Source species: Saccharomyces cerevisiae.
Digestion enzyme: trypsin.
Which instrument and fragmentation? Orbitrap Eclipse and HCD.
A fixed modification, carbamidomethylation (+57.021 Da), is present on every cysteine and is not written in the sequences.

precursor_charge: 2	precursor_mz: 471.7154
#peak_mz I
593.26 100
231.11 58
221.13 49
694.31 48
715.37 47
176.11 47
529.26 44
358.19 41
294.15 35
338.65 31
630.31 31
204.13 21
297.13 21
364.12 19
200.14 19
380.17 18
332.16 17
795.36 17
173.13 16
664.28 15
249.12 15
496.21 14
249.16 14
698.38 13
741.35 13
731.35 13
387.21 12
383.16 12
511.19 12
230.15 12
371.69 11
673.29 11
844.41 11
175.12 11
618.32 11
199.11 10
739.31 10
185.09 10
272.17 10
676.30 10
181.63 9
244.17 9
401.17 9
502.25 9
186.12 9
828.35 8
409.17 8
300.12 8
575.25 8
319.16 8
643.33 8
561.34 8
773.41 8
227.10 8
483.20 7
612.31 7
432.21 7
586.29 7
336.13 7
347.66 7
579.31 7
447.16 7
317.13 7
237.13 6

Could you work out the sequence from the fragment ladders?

Precursor m/z 471.7154 at 2+ works out to 941.416 Da neutral mass.

y series, C-terminal end first, starting from the mass of water plus a proton (19.018):
y2 294.15: +275.13 = a mass that would fit F + Q, or K + M(+15.99)
y3 409.17: +115.02 = D
y4 496.21: +87.04 = S
y5 593.26: +97.05 = P
y6 694.31: +101.05 = T
y7 795.36: +101.05 = T
Subtracting the last y ion from MH+: 147.06 = F

Result: FTTPSD<275.13>, incomplete where a mass is shown.

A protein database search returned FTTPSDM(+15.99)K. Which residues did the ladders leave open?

M(+15.99)K accounts for the 275.13 gap (calc. 275.130).
Total: 941.416 Da calculated, 941.416 Da from the precursor.

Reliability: secure
Assignments: 294.15 y2+; 409.17 y3+; 496.21 y4+; 593.26 y5+; 297.13 y5++; 694.31 y6+; 347.66 y6++; 795.36 y7+; 249.12 b2+; 230.15 y2-CH4SO+; 432.21 y4-CH4SO+; 529.26 y5-CH4SO+; 575.25 y5-H2O+; 630.31 y6-CH4SO+; 676.30 y6-H2O+; 338.65 y6-H2O++; 731.35 y7-CH4SO+; 231.11 b2-H2O+; 332.16 b3-H2O+; 221.13 a2+; 300.12 int(PSD); 401.17 int(TPSD); 447.16 int(PSDM(+15.99))